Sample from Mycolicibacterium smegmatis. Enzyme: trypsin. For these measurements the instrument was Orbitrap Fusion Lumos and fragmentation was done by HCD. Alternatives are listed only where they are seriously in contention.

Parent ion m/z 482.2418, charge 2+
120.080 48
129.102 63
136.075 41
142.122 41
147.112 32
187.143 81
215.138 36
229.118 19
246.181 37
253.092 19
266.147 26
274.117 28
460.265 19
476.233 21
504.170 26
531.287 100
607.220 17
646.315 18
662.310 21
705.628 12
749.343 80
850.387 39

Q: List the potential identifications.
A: LTSWDDVK, probability 0.99

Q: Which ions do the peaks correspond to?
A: 147.112 y1; 246.181 y2; 476.233 y4; 662.310 y5; 749.343 y6; 850.387 y7; 215.138 b2; 129.102 y1-H2O; 187.143 a2; 274.117 int(SW); 504.170 int(SWDD)

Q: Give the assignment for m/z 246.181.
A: The ion observed at m/z 246.181 is y2. It represents the last 2 residues (VK), charge 1+.

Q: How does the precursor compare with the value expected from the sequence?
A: We calculate m/z 482.2427, so the error is -1.9 ppm.